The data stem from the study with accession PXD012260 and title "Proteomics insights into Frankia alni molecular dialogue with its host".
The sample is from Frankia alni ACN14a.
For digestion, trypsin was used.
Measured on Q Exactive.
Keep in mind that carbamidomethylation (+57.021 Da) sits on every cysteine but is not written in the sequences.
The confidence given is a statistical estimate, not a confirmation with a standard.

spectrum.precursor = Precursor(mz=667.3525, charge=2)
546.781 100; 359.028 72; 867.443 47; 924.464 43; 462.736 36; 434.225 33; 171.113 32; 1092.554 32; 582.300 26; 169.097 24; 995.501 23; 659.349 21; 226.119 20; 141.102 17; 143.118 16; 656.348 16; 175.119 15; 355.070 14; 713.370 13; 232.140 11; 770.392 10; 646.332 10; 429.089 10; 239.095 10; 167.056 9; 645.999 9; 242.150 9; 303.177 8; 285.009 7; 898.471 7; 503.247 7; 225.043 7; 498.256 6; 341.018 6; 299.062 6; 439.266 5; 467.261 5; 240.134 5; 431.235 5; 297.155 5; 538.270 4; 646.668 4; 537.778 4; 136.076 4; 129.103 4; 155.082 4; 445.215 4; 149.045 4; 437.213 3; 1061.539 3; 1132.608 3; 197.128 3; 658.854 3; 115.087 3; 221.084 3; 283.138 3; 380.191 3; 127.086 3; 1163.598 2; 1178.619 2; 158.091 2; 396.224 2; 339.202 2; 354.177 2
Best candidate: GIAPAGPGGPQQAGR - secure, 99%
Modifications: none; Theoretical neutral mass: 1332.6898 Da; Error: +0.5 ppm; Share of listed intensity explained: 71%; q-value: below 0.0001; Protein match: HTH cro/C1-type domain-containing protein (FRAAL2150, Q0RNT7); Organism: Frankia alni; Order not fixed by the main ion series: G1-I2, P10-Q11
Annotation: internal GP-CO = 127.086; internal AP-CO = 141.102; a2 = 143.118; internal GP = 155.082; y1-NH3 = 158.091; internal AP = 169.097; b2 = 171.113; y1 = 175.119; internal PQ = 226.119; y2 = 232.140; internal APA = 240.134; b3 = 242.150; internal GPQ = 283.138; internal APAG = 297.155; y3 = 303.177; b4 = 339.202; internal PQQ = 354.177; internal PAGPG = 380.191; y4 = 431.235; y9^2 = 434.225; internal PGGPQ = 437.213; a6 = 439.266; y10^2 = 462.736; b6 = 467.261; y11^2 = 498.256; y12-NH3^2 = 538.270; y12^2 = 546.781; y13^2 = 582.300; y6 = 656.348; y7 = 713.370; y8 = 770.392; y9 = 867.443; y10 = 924.464; y11 = 995.501; y12 = 1092.554; y13 = 1163.598